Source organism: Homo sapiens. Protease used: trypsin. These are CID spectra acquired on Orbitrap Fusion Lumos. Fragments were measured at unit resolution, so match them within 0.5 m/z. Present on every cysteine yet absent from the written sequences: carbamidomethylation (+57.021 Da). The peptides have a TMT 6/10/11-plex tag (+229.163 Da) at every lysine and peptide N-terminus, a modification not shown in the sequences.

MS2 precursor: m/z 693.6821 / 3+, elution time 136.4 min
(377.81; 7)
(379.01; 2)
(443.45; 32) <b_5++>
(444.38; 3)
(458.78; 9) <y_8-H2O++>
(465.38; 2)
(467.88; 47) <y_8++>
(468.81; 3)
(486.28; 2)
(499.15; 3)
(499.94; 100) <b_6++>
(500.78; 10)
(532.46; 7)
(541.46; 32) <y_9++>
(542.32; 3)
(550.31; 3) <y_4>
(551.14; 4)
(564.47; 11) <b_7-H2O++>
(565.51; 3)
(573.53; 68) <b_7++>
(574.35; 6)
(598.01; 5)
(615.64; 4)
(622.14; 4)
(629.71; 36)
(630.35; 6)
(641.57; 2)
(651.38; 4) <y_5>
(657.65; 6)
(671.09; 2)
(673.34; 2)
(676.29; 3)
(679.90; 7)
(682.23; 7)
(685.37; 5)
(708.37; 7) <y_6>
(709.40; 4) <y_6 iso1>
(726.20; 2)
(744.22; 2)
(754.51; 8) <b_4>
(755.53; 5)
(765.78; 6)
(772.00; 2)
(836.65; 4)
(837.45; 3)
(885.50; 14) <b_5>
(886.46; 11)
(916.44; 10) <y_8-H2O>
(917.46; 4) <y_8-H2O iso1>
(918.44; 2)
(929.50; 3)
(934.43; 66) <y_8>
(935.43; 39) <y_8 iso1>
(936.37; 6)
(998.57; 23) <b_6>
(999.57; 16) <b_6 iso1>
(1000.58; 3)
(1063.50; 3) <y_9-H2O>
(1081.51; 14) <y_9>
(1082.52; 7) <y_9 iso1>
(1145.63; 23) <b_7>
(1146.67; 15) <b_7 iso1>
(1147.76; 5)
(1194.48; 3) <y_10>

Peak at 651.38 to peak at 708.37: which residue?
The residue mass of glycine (G) is 57.02, which matches the gap of 56.99.

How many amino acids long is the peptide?
The peptide is 15 residues long.

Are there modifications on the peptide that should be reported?
No, there is none to report.

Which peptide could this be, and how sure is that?
WPQIMIFPEGTCTNR (confident, 99%)

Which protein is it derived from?
Lysophosphatidylcholine acyltransferase 1 (LPCAT1, Q8NF37), residues 200 to 214.